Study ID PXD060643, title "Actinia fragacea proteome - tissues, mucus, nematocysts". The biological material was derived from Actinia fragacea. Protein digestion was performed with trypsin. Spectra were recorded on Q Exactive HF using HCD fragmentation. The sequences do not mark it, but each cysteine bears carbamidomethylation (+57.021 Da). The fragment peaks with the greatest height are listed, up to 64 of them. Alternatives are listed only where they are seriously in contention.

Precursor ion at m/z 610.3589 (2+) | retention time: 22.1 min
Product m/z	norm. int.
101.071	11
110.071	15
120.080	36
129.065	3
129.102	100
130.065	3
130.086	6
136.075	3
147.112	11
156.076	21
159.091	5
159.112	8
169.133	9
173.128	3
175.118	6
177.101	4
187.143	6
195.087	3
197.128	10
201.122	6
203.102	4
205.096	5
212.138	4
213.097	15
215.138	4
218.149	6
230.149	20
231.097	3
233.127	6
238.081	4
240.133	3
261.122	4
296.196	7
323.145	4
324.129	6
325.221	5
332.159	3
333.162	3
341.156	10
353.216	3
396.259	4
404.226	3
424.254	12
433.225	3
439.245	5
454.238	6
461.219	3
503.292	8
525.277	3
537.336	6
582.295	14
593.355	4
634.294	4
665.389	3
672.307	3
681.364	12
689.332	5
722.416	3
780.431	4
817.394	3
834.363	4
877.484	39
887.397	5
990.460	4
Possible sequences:
1. LTKPVVGAIQGH (0.99)
PTMs: none | Molecular formula: C55H94N16O15 | Monoisotopic mass: 1218.7085 Da | Precursor error: -4.3 ppm | Share of listed intensity explained: 42% | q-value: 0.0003 | Precursor neutral mass: 1218.703 Da | Specificity: one end was not made by the enzyme
Fragment matches: 101.071 imm. Q, 110.071 imm. H, 156.076 y1, 187.143 a2, 195.087 y2-18, 197.128 b2-18, 213.097 y2, 215.138 b2, 296.196 PVV internal, 323.145 y3-18, 324.129 y3-17, 325.221 b3-18, 341.156 y3, 353.216 PVVG internal, 424.254 PVVGA internal, 439.245 y9^2, 454.238 y4, 503.292 y10^2, 525.277 y5, 537.336 PVVGAI internal, 582.295 y6, 681.364 y7, 780.431 y8, 877.484 y9